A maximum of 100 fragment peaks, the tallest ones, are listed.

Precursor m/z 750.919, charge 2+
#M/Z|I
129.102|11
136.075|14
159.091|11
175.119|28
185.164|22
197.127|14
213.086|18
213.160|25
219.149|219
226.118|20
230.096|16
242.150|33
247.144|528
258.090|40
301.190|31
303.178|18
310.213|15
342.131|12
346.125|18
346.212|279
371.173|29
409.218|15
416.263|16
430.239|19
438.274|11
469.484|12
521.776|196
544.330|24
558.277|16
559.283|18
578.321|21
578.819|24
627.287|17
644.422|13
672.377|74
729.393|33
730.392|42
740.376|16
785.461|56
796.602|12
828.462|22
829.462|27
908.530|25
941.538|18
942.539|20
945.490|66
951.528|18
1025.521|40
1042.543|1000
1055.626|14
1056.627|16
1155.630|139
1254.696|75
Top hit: VFVLPC[+57.0215]IQQIQR (very strong)
Mods: carbamidomethylation on C6
Chemical formula: C68H113N19O17S
Calculated mass: 1499.8283 Da
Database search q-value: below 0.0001
From protein: Flotillin-1 (FLOT1, O75955)
Protein positions: 29-40
Identified fragments:
- 175.119: y1
- 303.178: y2
- 416.263: y3
- 672.377: y5
- 785.461: y6
- 945.490: y7
- 1042.543: y8
- 521.776: y8^2+
- 1155.630: y9
- 578.321: y9^2+
- 1254.696: y10
- 247.144: b2
- 346.212: b3
- 829.462: b7
- 1025.521: y8-NH3
- 219.149: a2
- 185.164: internal-VL-CO
- 213.160: internal-VL
- 230.096: internal-PC[+57.0215]-CO
- 242.150: internal-IQ
- 258.090: internal-PC[+57.0215]
- 310.213: internal-VLP
- 371.173: internal-LPC[+57.0215]
- 627.287: internal-PC[+57.0215]IQQ
- 740.376: internal-PC[+57.0215]IQQI
- 578.819: y9^2+ isotope

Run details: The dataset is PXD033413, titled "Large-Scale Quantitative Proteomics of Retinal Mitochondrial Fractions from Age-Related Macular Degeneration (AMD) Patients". Sample species: Homo sapiens. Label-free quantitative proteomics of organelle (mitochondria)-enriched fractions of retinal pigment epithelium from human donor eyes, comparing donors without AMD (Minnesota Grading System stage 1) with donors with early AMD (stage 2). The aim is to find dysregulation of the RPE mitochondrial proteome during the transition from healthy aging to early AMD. Experimental condition: material: retinal pigment epithelium, organelle-enriched fraction; clinical group: no AMD (Minnesota Grading System stage 1). Protease: trypsin. Recorded on Orbitrap Fusion Lumos.